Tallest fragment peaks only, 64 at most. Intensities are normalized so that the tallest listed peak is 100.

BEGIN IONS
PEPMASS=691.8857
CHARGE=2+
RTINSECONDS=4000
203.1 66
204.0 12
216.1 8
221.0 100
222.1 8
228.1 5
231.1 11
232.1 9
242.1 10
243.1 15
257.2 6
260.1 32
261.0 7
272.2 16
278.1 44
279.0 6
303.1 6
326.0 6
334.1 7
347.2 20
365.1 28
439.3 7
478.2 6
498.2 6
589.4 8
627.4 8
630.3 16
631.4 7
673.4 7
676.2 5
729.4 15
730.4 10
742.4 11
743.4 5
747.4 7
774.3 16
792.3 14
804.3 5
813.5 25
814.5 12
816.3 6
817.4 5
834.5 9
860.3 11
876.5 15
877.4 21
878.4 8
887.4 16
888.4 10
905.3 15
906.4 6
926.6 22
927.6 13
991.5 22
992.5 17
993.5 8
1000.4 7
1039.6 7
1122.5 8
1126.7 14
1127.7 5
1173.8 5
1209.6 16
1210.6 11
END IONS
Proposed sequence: ANASLLADELLPR
Estimated probability: 0.90
Modified residues: none
Chemical formula: C60H103N17O20
Error: +0.2 ppm
Share of listed intensity explained: 18%
Bonds covered: 8 of 12
Order taken from the database: A1-A3, P12-R13
Explained peaks: {"257.2": "b(3)", "272.2": "y(2)", "326.0": "b(4)-H2O", "439.3": "b(5)-H2O", "498.2": "y(4)", "627.4": "y(5)", "742.4": "y(6)", "743.4": "y(6) 13C", "813.5": "y(7)", "814.5": "y(7) 13C", "926.6": "y(8)", "927.6": "y(8) 13C", "1039.6": "y(9)", "1126.7": "y(10)", "1127.7": "y(10) 13C"}

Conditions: Organism(s): Arabidopsis thaliana. Experimental condition: genotype: DCS5 overexpression (YFP tag); treatment: immunoprecipitation bait DCS5 (YFP tag). The enzyme used for digestion was trypsin. Instrument and fragmentation method: Orbitrap Fusion, HCD. Expect fragment mass errors of up to 0.5 m/z.